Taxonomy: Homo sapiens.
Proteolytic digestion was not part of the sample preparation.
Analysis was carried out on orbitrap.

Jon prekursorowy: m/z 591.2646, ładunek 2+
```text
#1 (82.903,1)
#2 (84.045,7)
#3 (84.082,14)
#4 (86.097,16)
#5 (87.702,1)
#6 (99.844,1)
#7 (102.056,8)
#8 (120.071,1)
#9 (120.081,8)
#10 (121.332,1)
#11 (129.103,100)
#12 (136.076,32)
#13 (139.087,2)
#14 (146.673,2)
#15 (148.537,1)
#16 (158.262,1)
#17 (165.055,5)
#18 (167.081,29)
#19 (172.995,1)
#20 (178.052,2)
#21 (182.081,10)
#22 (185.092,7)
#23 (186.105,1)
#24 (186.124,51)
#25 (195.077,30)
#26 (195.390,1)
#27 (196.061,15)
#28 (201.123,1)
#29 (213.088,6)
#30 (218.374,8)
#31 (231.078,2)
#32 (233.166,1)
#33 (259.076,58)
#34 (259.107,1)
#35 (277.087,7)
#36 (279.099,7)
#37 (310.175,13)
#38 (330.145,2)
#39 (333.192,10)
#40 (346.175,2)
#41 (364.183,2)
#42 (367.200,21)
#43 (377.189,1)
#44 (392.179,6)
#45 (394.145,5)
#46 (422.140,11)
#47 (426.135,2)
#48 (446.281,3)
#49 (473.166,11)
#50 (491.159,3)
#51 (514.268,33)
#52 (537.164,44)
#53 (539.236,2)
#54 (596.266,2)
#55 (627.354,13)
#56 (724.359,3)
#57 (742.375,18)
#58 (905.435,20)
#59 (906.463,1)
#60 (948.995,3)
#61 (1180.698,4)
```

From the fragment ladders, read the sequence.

The precursor sits at m/z 591.2646 with charge 2+, so the neutral mass is 1180.515 Da.

For the y series, read from the C-terminus and start from water plus a proton (19.018):
y1 182.081: +163.063 = Y
y2 310.175: +128.094 = K
y3 367.200: +57.025 = G
y4 514.268: +147.068 = F
y5 627.354: +113.086 = L/I
y6 742.375: +115.021 = D
y7 905.435: +163.060 = Y
Final y -> MH+: 276.09 = possibly E + M(+15.99)

Together the steps give (276.09 Da)YDLFGKY, with each open stretch written as its mass. Leu and Ile weigh the same, so both are written L.

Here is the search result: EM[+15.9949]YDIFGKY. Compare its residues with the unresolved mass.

276.09 = EM[+15.9949] (calculated 276.078)
Calculated mass 1180.511 Da; observed 1180.515 Da.

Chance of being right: 99%
Labelled peaks: 259.08 [b2-H2O], 186.12 [internal-GK], 537.16 [b4-H2O], 514.27 [y4], 136.08 [imm(Y)], 367.20 [y3], 905.44 [y7], 742.38 [y6], 86.10 [imm(L/I)], 84.08 [imm(K-NH3)], 310.18 [y2], 627.35 [y5], 422.14 [b3-H2O], 182.08 [y1], 333.19 [internal-FGK], 120.08 [imm(F)], 102.06 [a1], 279.10 [internal-YD], 277.09 [b2], 84.05 [imm(E-H2O)], 213.09 [b2-CH4SO], 724.36 [y6-H2O], 426.14 [internal-M[+15.9949]YD]